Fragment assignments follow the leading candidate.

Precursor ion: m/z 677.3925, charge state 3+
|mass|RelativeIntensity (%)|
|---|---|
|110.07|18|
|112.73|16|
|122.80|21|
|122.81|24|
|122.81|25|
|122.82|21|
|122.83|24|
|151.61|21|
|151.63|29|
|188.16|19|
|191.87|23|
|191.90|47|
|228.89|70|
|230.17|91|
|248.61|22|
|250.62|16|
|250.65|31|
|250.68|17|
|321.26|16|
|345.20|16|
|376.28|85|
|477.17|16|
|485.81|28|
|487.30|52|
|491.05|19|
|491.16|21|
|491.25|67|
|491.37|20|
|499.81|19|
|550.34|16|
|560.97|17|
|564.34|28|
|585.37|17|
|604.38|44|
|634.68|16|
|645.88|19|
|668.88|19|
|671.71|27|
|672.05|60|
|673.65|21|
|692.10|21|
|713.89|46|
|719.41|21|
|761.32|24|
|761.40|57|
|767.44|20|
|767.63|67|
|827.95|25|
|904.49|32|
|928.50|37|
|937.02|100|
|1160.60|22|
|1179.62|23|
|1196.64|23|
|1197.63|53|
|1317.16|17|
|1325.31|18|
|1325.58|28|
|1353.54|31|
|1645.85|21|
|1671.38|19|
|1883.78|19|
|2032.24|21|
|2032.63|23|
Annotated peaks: 230.17: whole tag, 376.28: y1, 499.81: b4²⁺, 604.38: y3, 671.71: precursor-NH3³⁺, 672.05: precursor-NH3³⁺ isotope, 713.89: b8²⁺, 719.41: y4, 827.95: b10²⁺, 904.49: y6, 1179.62: y8
Interpretation: [+229.1629]-K[+229.1629]YTFQGQDLDK[+229.1629]
P(correct): 0.99
PTMs: a TMT 6/10/11-plex tag on the N-terminus, a TMT 6/10/11-plex tag on K1 and a TMT 6/10/11-plex tag on K11 | Elemental formula: C84[13C]12H151N18[15N]3O26 | Monoisotopic mass: 2029.1453 Da | Precursor error: +5.1 ppm | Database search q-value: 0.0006 | Order not shown by the fragments: K1-T3, G6-Q7, L9-D10

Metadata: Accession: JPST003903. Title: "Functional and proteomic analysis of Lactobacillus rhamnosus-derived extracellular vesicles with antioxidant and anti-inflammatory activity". Species of origin: Lacticaseibacillus rhamnosus. Peptides were produced with trypsin as the protease. Which fragmentation method? HCD.